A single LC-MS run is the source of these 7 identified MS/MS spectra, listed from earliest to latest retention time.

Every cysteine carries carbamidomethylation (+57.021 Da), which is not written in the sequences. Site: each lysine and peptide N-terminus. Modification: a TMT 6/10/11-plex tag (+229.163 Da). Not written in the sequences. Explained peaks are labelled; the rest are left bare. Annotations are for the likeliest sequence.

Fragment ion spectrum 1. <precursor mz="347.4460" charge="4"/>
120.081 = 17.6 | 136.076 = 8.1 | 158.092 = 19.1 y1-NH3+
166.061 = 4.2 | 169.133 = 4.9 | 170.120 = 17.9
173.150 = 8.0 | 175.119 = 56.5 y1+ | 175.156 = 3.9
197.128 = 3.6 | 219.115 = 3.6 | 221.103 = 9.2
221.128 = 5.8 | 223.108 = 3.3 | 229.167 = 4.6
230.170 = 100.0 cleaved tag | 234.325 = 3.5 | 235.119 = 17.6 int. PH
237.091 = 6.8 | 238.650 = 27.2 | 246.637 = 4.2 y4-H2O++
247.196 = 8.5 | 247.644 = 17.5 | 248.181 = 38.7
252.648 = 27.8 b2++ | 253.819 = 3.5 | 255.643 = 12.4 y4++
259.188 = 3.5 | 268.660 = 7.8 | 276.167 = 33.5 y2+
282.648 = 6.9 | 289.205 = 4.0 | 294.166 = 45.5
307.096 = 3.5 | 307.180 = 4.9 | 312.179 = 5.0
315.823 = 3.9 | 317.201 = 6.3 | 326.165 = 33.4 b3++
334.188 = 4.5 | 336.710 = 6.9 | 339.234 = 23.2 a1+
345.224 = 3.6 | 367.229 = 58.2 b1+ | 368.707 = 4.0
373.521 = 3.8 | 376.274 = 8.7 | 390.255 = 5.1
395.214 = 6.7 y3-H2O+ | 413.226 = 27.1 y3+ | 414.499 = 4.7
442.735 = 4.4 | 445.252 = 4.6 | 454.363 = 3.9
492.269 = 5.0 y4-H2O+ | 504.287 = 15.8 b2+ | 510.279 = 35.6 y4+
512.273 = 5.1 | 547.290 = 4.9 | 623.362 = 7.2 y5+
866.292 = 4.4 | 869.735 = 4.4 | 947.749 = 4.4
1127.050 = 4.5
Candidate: HHM[Oxidation]ILPHTR
Assignment confidence: 0.99
Alternative assignments: none in contention
PTMs: oxidation on M3
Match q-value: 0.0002
Source protein: FAST kinase domain-containing protein 5, mitochondrial (FASTKD5, Q7L8L6)

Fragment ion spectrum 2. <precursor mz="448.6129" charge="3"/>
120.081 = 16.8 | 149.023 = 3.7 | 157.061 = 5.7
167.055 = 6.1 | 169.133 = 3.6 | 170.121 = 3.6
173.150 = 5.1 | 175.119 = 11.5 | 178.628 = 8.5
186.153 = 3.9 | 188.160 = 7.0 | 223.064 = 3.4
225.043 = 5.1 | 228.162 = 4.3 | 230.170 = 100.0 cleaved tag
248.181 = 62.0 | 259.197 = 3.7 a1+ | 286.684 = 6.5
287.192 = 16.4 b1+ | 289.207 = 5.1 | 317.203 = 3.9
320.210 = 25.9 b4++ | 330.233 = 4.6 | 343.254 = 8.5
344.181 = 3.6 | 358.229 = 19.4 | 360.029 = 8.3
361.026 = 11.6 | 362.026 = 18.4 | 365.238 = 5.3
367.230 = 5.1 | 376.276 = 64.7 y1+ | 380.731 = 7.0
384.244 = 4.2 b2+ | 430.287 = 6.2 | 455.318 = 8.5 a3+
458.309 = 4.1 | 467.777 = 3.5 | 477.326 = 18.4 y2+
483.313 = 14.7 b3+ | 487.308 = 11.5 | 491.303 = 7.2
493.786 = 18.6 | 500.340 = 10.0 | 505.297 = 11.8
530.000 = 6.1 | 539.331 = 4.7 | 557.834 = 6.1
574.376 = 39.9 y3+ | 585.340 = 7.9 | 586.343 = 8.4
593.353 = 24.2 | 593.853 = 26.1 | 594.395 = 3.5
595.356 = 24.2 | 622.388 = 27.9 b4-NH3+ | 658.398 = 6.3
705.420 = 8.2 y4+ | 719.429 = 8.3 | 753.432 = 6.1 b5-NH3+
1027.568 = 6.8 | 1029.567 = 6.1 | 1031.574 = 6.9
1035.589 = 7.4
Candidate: GPVRMPTK
Assignment confidence: 0.99
Alternative assignments: none in contention
PTMs: only the fixed ones
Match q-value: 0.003
Source protein: Small ribosomal subunit protein uS10 (RPS20, P60866)

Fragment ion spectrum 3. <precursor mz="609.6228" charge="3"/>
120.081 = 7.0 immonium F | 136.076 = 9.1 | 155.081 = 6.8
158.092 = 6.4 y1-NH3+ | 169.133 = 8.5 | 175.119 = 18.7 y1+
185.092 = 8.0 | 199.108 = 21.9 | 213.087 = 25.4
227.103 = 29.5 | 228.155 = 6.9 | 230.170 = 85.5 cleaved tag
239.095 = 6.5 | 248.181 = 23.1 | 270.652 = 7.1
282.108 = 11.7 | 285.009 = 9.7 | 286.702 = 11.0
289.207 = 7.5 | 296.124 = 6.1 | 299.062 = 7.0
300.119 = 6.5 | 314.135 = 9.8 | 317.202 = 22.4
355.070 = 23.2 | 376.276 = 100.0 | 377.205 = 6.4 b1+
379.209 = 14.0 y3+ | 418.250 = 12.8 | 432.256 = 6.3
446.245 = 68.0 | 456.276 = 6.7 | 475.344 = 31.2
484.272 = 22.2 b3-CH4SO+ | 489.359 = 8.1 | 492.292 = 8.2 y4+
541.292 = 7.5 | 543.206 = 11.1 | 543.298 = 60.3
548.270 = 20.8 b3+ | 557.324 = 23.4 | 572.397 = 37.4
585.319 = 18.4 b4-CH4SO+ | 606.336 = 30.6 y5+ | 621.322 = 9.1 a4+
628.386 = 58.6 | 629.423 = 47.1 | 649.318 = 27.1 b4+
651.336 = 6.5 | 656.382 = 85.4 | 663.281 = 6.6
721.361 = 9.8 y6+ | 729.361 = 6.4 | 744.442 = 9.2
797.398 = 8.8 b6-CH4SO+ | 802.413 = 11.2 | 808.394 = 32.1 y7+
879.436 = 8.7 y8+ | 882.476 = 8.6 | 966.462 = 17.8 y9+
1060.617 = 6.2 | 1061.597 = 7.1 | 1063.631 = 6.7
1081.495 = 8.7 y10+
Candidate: M[Oxidation]GNTPDSASDNLGFR
Assignment confidence: 0.99
Alternative assignments: none in contention
PTMs: oxidation on M1
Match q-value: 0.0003
Source protein: Inactive C-alpha-formylglycine-generating enzyme 2 (SUMF2, Q8NBJ7)

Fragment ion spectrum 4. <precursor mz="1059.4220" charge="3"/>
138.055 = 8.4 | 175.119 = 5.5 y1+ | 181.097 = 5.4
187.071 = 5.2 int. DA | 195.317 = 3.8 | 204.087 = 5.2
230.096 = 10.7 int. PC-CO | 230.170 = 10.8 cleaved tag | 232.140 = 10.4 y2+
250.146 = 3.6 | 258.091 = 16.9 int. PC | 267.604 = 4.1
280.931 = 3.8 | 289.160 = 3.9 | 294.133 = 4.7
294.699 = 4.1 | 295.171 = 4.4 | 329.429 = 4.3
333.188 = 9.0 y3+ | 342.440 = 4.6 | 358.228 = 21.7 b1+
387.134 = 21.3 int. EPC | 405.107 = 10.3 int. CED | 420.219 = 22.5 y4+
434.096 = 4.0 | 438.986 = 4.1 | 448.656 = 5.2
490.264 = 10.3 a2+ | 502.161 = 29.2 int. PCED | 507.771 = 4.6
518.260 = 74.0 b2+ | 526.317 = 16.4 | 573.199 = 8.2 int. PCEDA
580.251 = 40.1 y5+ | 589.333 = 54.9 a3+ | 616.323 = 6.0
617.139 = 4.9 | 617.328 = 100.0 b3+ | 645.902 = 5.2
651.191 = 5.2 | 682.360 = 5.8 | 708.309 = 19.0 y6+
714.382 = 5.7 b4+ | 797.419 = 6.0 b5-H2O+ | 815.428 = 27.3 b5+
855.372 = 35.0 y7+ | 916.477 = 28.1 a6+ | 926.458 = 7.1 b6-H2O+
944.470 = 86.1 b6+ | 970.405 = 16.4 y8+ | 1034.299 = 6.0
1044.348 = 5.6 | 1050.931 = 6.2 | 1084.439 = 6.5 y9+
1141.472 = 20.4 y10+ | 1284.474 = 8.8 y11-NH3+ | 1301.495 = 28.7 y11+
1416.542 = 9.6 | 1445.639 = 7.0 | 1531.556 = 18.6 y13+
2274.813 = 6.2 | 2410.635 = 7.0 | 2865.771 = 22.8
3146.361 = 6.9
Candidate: QCVPTEPCEDAEDDCGNDFQCSTGR
Assignment confidence: 0.99
Alternative assignments: none in contention
PTMs: only the fixed ones
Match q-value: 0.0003
Source protein: Complement component C9 (C9, P02748)

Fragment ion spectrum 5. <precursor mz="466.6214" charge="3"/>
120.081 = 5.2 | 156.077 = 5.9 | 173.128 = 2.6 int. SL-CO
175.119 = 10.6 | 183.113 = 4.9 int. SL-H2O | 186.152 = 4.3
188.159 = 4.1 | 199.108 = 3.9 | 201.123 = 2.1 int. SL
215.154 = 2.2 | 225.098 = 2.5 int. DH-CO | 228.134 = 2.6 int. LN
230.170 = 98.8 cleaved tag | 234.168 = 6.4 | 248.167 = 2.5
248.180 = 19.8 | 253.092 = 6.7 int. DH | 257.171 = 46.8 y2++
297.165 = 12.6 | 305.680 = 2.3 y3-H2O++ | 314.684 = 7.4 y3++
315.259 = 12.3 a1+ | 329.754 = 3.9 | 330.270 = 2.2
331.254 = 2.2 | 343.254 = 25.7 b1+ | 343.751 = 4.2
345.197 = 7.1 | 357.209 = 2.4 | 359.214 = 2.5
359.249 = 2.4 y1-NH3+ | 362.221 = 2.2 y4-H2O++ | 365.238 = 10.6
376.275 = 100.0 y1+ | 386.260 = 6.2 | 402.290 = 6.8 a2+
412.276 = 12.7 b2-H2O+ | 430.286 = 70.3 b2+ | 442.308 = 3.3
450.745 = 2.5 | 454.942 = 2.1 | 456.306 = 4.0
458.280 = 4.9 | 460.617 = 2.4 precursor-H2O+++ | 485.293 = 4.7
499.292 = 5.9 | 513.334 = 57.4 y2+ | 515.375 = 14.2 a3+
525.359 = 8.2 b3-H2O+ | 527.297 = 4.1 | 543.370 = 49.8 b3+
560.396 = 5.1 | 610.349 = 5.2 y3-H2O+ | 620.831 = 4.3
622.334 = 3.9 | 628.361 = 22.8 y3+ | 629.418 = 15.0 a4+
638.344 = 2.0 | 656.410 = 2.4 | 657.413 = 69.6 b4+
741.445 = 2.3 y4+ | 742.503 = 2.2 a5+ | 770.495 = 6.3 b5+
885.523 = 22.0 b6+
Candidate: LSLNLDHK
Assignment confidence: 0.99
Alternative assignments: none in contention
PTMs: only the fixed ones
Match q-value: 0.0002
Source protein: Multifunctional procollagen lysine hydroxylase and glycosyltransferase LH3 (PLOD3, O60568)

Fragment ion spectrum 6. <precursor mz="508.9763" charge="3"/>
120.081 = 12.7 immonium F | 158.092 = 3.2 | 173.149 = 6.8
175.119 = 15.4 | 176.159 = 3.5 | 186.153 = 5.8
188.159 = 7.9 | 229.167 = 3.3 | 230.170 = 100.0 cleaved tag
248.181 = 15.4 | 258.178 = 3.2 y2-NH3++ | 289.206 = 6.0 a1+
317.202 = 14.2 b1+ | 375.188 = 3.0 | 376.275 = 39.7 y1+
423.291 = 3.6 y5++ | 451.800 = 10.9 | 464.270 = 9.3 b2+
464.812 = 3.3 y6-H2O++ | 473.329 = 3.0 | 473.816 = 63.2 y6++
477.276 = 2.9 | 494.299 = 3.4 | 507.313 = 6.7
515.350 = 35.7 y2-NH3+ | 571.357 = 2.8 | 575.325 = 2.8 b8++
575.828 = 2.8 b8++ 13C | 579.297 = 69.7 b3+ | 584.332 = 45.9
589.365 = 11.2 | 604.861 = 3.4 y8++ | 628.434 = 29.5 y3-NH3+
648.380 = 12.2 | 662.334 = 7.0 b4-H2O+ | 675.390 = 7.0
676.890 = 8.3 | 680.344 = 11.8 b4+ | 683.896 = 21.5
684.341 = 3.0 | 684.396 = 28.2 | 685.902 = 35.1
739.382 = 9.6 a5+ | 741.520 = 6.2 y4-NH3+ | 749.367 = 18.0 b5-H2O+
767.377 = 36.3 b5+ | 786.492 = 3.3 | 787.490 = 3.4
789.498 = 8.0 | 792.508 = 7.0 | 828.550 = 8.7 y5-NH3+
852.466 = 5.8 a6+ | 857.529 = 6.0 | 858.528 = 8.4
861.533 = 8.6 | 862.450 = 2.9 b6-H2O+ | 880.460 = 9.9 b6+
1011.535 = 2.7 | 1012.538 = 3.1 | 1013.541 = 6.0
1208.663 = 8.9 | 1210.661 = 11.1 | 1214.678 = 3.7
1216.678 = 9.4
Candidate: SFDTSLIRK
Assignment confidence: 0.99
Alternative assignments: none in contention
PTMs: only the fixed ones
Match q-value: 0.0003
Source protein: Renin receptor (ATP6AP2, O75787)

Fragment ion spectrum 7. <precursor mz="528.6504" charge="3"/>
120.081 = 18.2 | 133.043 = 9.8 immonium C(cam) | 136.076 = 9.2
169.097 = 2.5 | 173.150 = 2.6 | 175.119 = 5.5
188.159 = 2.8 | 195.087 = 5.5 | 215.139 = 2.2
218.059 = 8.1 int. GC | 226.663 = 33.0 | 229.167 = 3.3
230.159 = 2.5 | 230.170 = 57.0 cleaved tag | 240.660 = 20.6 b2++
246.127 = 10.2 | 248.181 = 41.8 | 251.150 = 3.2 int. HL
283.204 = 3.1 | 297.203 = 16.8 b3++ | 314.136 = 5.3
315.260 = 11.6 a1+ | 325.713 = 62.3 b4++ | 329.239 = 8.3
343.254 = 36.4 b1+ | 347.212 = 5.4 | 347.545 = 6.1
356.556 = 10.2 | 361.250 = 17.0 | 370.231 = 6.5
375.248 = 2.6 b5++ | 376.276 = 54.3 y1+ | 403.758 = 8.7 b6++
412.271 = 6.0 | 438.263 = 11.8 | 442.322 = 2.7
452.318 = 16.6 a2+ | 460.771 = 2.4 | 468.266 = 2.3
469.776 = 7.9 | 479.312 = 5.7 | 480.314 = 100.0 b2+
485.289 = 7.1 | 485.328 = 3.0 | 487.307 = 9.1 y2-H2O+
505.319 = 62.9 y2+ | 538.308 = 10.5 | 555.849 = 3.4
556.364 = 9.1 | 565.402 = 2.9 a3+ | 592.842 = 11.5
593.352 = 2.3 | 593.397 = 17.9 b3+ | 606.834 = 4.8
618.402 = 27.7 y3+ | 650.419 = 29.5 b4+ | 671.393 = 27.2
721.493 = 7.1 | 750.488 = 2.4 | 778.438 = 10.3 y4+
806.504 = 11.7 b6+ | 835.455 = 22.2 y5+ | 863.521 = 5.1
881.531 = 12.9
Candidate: LHLGVGCLEK
Assignment confidence: 0.99
Alternative assignments: none in contention
PTMs: only the fixed ones
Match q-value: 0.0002
Source protein: CD180 antigen (CD180, Q99467)

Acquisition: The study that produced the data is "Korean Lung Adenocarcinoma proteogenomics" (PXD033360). The biological material was derived from Homo sapiens. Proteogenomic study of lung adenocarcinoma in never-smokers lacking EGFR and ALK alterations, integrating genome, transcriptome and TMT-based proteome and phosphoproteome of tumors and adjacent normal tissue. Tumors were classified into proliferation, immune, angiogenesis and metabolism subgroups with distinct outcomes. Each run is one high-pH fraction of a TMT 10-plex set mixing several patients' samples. The sample: material: lung tissue; clinical group: never-smoker lung adenocarcinoma without EGFR or ALK alteration; extract: tryptic peptides, high-pH reversed-phase fraction, global proteome; fraction: 19. Peptides were generated by digestion with trypsin. Fragmentation was carried out by HCD, with Q Exactive as the instrument.